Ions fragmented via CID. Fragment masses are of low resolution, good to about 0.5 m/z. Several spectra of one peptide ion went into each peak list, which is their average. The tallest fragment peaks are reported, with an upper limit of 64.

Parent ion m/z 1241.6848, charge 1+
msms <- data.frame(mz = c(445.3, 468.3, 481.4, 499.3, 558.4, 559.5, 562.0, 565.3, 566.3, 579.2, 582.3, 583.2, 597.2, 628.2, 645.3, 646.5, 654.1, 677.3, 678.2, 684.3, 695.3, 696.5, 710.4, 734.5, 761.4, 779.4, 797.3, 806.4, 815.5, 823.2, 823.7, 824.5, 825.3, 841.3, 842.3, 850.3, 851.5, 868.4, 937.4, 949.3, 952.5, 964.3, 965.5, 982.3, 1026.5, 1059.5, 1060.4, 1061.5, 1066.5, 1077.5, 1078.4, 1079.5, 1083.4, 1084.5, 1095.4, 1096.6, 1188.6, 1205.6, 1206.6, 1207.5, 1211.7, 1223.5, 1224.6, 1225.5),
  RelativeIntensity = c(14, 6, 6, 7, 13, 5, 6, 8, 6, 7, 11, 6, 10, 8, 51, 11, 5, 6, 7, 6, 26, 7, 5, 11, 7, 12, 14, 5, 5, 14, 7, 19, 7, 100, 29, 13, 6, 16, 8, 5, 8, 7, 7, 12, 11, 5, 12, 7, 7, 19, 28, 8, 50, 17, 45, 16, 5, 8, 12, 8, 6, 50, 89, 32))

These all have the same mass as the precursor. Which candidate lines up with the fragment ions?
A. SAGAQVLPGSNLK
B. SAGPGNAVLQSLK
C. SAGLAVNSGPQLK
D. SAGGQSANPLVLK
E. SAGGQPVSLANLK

Pick E, SAGGQPVSLANLK. The b and y ion matches total 5 for A, 5 for B, 6 for C, 6 for D and 12 for E.

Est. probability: 99%
Annotated peaks: [(445.3, "y4"), (558.4, "y5"), (645.3, "y6"), (841.3, "y8"), (1026.5, "y10"), (1083.4, "y11"), (597.2, "b7"), (797.3, "b9"), (868.4, "b10"), (982.3, "b11"), (1095.4, "b12"), (579.2, "b7-H2O"), (779.4, "b9-H2O"), (850.3, "b10-H2O"), (1077.5, "b12-H2O"), (1223.5, "precursor-H2O"), (1224.6, "precursor-NH3"), (559.5, "y5 iso1"), (842.3, "y8 iso1"), (1084.5, "y11 iso1"), (1096.6, "b12 iso1")]